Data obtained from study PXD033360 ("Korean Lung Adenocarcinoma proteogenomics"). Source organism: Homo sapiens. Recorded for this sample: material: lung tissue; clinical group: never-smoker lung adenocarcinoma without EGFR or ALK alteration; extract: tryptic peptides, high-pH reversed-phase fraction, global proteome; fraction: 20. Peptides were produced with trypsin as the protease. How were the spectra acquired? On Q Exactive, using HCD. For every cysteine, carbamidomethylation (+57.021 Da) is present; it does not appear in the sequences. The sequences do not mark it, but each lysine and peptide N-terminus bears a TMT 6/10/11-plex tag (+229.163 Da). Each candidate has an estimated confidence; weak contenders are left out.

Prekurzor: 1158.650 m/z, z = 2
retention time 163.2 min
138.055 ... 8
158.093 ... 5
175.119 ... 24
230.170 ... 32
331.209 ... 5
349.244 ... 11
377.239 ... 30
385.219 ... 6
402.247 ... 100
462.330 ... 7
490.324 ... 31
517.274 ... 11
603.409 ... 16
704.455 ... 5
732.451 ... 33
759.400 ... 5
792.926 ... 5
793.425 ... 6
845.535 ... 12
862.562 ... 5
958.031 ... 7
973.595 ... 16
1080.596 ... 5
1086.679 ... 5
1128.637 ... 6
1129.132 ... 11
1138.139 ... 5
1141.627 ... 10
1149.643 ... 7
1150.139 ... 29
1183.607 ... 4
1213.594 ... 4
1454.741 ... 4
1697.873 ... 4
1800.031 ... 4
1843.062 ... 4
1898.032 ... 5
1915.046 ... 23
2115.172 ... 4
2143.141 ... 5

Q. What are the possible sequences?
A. FLLELQISNNRLEDAGVR
ID confidence: near certain

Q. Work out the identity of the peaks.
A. y1 (175.119); y3 (331.209); y4 (402.247); y5 (517.274); y7 (759.400); y14^2+ (792.926); b1 (377.239); b2 (490.324); b3 (603.409); b4 (732.451); b5 (845.535); b6 (973.595); b7 (1086.679); b13 (1800.031); b14 (1915.046); b14^2+ (958.031); y1-NH3 (158.093); y4-NH3 (385.219); y11-NH3 (1213.594); y13-NH3 (1454.741); b14-NH3 (1898.032); a1 (349.244); a2 (462.330); a4 (704.455); precursor-H2O^2+ (1149.643); precursor-NH3^2+ (1150.139); tag ion (230.170); y14^2+ 13C (793.425)

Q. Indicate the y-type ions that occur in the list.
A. y1, y3, y4, y5, y7 and y14.

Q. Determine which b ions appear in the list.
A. b1, b2, b3, b4, b5, b6, b7, b13 and b14.

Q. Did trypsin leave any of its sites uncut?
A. The enzyme failed to cut after R11, giving a count of 1.